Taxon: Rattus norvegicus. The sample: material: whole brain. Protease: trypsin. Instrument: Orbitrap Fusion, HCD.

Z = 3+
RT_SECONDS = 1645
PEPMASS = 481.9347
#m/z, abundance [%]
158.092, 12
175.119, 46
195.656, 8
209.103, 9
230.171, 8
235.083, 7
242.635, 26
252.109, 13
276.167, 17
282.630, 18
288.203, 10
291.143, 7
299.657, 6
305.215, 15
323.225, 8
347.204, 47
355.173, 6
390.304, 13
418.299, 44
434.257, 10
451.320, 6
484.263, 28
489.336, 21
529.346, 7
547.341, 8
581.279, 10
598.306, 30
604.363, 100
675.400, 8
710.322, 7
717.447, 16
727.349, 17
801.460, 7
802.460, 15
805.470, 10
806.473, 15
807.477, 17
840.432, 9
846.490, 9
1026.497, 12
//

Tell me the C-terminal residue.
R (arginine).

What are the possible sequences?
[TMTpro]-IADLENHATR (firm, 99%)

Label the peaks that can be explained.
175.119 (y1), 276.167 (y2), 347.204 (y3), 484.263 (y4), 242.635 (y4^2), 598.306 (y5), 299.657 (y5^2), 727.349 (y6), 840.432 (y7), 1026.497 (y9), 418.299 (b1), 489.336 (b2), 604.363 (b3), 717.447 (b4), 846.490 (b5), 158.092 (y1-17), 581.279 (y5-17), 291.143 (y5-17^2), 710.322 (y6-17), 355.173 (y6-18^2), 390.304 (a1), 209.103 (int HA), 252.109 (int NH), 305.215 (whole tag)